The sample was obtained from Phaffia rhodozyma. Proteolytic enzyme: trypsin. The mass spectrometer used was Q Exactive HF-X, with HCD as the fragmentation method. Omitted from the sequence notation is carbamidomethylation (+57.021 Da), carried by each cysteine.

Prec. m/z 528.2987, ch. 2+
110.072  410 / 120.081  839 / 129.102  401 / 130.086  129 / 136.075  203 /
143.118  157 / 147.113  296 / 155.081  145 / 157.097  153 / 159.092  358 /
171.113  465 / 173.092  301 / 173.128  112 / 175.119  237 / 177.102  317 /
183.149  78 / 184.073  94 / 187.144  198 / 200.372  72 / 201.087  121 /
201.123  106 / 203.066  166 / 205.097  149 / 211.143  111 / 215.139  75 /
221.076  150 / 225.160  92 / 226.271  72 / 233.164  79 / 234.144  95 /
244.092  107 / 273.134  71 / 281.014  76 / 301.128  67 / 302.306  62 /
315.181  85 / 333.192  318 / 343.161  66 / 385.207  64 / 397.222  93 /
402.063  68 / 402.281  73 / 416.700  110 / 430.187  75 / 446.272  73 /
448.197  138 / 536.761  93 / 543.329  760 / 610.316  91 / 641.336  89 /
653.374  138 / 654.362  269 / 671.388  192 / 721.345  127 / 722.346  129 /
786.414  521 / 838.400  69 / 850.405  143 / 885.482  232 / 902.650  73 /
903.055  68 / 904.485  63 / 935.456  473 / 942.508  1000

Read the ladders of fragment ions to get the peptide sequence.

A precursor at m/z 528.2987 with charge 2+ means a neutral mass of 1054.583 Da.

Starting from water plus a proton (19.018), the y series reads from the C-terminus:
y1 147.113: +128.095 = K
y2 333.192: +186.079 = W
y3 446.272: +113.080 = L/I
y4 543.329: +97.057 = P
y5 671.388: +128.059 = Q
y6 786.414: +115.026 = D
y7 885.482: +99.068 = V
y8 942.508: +57.026 = G
Step from the last y ion to MH+: 113.08 = L/I

b fragments, read from the N-terminus, starting with one proton (1.007):
b2 171.113: +170.106 = a gap that may be A + V, or G + L/I (this step gives no order)
b4 385.207: +214.094 = a gap that may be D + V (this step gives no order)
b6 610.316: +225.109 = a gap that may be P + Q (this step gives no order)
End of the b ladder to MH+ - H2O: 427.26 = an open gap

Match: IGVDQPLWK, calculated mass 1054.581 Da. The ladders do not distinguish L from I.

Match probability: 99%
Assigned peaks: y1-H2O (129.102); y1-NH3 (130.086); a2 (143.118); y1 (147.113); internal-GV (157.097); imm. W (159.092); b2 (171.113); internal-PL-CO (183.149); internal-PL (211.143); internal-DQ (244.092); y2-H2O (315.181); y2 (333.192); internal-VDQ (343.161); b4 (385.207); internal-PLW (397.222); y3 (446.272); y4 (543.329); b6 (610.316); y5-NH3 (654.362); y5 (671.388); y6 (786.414); y7 (885.482); y8 (942.508)